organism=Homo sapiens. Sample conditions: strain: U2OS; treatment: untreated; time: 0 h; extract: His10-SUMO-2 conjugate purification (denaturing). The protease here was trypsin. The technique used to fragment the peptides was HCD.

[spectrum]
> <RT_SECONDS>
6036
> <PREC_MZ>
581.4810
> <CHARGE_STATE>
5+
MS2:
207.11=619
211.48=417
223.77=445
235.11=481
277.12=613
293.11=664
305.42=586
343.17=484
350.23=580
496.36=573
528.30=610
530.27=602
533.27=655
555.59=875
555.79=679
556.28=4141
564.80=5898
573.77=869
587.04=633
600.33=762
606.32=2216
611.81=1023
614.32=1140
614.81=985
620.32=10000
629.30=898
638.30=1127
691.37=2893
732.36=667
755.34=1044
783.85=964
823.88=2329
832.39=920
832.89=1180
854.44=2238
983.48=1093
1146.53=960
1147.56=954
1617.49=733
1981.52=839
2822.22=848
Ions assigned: [(691.37, "y5+"), (854.44, "y6+ +Y"), (983.48, "y7+ +E"), (1146.53, "y8+ +Y"), (573.77, "y8++"), (638.30, "y9++ +E"), (755.34, "y11++ +SF"), (783.85, "y12++ +G"), (832.39, "y13++ +P"), (556.28, "b9++"), (620.32, "b10++ +Q"), (629.30, "y9-H2O++"), (823.88, "y13-NH3++"), (611.81, "b10-NH3++"), (732.36, "b13-NH3++"), (207.11, "int(SF-CO)"), (235.11, "int(SF)"), (277.12, "int(FE)"), (293.11, "int(EY)"), (600.33, "int(PRFAQ)"), (832.89, "y13++ isotope")]
Rank 1: EREQPPRFAQPGSFEYEYAMRWK isolated at M+1 90%
Modifications: none
Molecular formula: C132H188N36O37S
Source protein: Non-POU domain-containing octamer-binding protein (NONO, Q15233)
Location: 250-272
Organism: Homo sapiens
Measured neutral mass: 2902.369 Da (M+1 peak)